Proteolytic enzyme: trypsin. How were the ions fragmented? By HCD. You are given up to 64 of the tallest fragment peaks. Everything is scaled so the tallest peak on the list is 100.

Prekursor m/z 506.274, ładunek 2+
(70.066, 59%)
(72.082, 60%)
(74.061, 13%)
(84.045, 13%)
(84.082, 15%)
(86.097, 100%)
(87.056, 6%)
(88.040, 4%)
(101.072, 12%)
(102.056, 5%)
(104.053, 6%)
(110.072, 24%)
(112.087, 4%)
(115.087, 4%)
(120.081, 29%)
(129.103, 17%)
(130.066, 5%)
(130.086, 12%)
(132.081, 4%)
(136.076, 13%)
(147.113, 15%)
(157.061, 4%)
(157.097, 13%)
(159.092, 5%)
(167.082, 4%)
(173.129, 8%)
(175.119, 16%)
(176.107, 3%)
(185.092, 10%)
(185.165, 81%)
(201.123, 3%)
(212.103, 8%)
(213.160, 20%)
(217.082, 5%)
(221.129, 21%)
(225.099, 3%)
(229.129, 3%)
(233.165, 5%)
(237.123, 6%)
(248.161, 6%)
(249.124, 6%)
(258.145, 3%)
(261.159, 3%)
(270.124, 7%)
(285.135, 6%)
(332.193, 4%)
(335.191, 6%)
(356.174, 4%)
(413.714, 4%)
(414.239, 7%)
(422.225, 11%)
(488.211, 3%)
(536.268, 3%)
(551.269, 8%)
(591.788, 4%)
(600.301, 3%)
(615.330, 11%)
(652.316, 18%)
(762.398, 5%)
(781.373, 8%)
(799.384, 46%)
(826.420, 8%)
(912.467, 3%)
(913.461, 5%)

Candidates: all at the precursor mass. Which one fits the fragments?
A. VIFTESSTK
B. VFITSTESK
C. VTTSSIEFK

Answer: A
Matches (b and y ions) = 9 for A, 4 for B and 3 for C.

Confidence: 99%
Assigned peaks:
imm V: 72.082
imm T: 74.061
imm E-H2O: 84.045
imm K-NH3: 84.082
imm L/I: 86.097
imm E: 102.056
imm F: 120.081
y1-H2O: 129.103
y1-NH3: 130.086
y1: 147.113
a2: 185.165
b2: 213.160
internal ES: 217.082
internal FT-CO: 221.129
internal IF-CO: 233.165
y2: 248.161
internal FT: 249.124
internal IF: 261.159
y3: 335.191
y4: 422.225
y5: 551.269
y6: 652.316
y7-H2O: 781.373
y7: 799.384
y8: 912.467